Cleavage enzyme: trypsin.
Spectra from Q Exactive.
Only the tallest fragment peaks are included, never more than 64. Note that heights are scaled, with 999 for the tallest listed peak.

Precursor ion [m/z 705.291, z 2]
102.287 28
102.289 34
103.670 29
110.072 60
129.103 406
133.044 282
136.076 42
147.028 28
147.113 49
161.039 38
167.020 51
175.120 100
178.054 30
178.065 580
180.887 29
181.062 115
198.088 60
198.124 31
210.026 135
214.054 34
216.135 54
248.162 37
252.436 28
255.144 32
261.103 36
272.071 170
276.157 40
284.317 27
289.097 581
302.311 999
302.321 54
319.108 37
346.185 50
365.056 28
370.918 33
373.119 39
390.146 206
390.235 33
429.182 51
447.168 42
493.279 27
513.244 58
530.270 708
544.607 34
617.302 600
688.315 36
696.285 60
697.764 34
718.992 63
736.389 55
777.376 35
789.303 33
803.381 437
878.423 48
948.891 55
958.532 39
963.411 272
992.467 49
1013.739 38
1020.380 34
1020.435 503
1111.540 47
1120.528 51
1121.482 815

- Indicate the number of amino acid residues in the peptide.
  The peptide is 12 residues long.

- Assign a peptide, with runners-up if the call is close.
  1. C(+57.02)QTGC(+57.02)WSPSGNR [secure]

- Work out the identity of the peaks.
  175.120 y1, 346.185 y3, 530.270 y5, 617.302 y6, 803.381 y7, 963.411 y8, 1020.435 y9, 1121.482 y10, 289.097 b2, 390.146 b3, 447.168 b4, 513.244 y5-NH3, 272.071 b2-NH3, 373.119 b3-NH3, 133.044 a1, 261.103 a2, 696.285 precursor-H2O++, 319.108 int TGC(+57.02)

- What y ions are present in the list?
  y1, y3, y5, y6, y7, y8, y9 and y10.

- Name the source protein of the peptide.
  Aladin (AAAS, Q0VC02), residues 331 to 342.

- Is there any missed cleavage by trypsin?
  No missed sites.

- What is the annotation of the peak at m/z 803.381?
  Ion y7 is the peak at m/z 803.381: the last 7 residues (WSPSGNR), charge 1+.